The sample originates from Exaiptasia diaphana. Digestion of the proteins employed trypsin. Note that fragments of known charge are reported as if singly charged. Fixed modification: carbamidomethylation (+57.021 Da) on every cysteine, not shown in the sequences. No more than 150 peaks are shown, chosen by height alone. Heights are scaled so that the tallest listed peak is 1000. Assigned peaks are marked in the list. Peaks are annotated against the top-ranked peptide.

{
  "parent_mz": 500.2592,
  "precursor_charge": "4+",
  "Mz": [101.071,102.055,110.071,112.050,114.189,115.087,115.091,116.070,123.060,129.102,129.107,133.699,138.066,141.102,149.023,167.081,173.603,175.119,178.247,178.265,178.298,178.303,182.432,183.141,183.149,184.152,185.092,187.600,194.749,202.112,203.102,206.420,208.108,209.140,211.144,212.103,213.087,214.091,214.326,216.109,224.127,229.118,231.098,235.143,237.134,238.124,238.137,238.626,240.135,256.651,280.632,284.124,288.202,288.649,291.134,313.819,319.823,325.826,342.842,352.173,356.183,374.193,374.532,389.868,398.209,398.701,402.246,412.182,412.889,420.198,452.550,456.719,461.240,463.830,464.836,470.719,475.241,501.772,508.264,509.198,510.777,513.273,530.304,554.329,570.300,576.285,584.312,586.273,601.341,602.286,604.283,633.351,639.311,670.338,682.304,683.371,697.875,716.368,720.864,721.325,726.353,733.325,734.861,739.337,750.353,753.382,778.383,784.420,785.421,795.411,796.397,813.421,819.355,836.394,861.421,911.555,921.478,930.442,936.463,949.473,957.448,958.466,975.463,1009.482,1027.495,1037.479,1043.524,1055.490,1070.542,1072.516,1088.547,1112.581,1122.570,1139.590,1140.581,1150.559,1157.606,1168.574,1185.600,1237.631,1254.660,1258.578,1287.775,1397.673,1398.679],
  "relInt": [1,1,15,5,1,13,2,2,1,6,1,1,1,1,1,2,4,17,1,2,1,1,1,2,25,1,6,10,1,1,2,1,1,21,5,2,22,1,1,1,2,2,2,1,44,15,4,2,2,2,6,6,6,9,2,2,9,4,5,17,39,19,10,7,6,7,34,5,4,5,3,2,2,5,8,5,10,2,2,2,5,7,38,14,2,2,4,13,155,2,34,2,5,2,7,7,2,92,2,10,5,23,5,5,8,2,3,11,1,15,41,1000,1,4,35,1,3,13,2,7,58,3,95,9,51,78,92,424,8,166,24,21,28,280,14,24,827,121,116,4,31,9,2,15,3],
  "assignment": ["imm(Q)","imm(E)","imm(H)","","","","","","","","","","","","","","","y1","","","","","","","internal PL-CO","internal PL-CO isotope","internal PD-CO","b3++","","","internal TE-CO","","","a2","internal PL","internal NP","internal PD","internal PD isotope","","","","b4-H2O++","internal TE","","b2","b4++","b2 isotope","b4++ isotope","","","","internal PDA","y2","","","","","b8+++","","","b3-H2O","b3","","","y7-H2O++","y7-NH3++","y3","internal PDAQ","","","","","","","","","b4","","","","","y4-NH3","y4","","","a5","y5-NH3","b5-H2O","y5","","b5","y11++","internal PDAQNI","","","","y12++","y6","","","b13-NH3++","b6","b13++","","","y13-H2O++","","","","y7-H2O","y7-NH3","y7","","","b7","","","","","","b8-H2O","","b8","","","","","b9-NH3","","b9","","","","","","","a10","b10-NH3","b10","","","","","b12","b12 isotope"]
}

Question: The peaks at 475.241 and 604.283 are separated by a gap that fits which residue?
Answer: The peaks are 129.042 apart, matching glutamate (E) with residue mass 129.043.

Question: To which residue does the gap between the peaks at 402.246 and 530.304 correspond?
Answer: Between the peaks lies a gap of 128.058, matching glutamine (Q), for which the residue mass is 128.059.

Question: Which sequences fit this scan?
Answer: HVHTEEKNPLPDAQNIR
Reliability: very high

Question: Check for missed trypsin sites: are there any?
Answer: The missed-cleavage count is 1, with no cut after K7.